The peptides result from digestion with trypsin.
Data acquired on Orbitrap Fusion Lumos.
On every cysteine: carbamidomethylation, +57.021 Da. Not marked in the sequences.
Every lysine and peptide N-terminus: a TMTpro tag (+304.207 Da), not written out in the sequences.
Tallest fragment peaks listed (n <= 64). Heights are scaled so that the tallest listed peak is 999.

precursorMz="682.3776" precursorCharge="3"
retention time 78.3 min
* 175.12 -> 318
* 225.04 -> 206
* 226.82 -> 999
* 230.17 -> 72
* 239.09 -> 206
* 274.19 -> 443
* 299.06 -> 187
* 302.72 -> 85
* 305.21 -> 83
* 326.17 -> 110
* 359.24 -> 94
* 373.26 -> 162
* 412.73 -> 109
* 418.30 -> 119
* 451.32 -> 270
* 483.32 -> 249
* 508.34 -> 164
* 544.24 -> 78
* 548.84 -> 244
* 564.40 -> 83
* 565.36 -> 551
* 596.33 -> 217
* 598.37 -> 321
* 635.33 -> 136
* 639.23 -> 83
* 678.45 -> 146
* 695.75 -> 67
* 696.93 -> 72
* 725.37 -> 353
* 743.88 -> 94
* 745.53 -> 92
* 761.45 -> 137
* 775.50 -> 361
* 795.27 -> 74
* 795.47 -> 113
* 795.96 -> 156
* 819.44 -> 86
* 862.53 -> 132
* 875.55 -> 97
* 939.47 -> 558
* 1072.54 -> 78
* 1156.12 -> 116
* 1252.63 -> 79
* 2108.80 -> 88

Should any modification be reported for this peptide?
Modifications to report: none.

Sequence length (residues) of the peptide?
A total of 14 residues.

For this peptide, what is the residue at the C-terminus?
Lysine (K)

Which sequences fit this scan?
#1 AGYEVDMISPLGGK: near certain

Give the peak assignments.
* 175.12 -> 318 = n/a
* 225.04 -> 206 = n/a
* 226.82 -> 999 = n/a
* 230.17 -> 72 = n/a
* 239.09 -> 206 = n/a
* 274.19 -> 443 = n/a
* 299.06 -> 187 = n/a
* 302.72 -> 85 = n/a
* 305.21 -> 83 = cleaved tag
* 326.17 -> 110 = n/a
* 359.24 -> 94 = n/a
* 373.26 -> 162 = n/a
* 412.73 -> 109 = n/a
* 418.30 -> 119 = n/a
* 451.32 -> 270 = y1
* 483.32 -> 249 = n/a
* 508.34 -> 164 = y2
* 544.24 -> 78 = n/a
* 548.84 -> 244 = n/a
* 564.40 -> 83 = n/a
* 565.36 -> 551 = y3
* 596.33 -> 217 = b3
* 598.37 -> 321 = n/a
* 635.33 -> 136 = n/a
* 639.23 -> 83 = n/a
* 678.45 -> 146 = y4
* 695.75 -> 67 = n/a
* 696.93 -> 72 = n/a
* 725.37 -> 353 = b4
* 743.88 -> 94 = n/a
* 745.53 -> 92 = n/a
* 761.45 -> 137 = n/a
* 775.50 -> 361 = y5
* 795.27 -> 74 = n/a
* 795.47 -> 113 = n/a
* 795.96 -> 156 = n/a
* 819.44 -> 86 = n/a
* 862.53 -> 132 = y6
* 875.55 -> 97 = n/a
* 939.47 -> 558 = b6
* 1072.54 -> 78 = n/a
* 1156.12 -> 116 = n/a
* 1252.63 -> 79 = b9-H2O
* 2108.80 -> 88 = n/a

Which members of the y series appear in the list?
y1, y2, y3, y4, y5 and y6.

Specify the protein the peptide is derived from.
Intracellular protease/amidase, putative (Bd1521, Q6MMV2), residues 40 to 53.

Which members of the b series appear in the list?
b3, b4 and b6.

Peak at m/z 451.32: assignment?
The peak at m/z 451.32 belongs to y1, i.e. the last residue (K), charge 1+.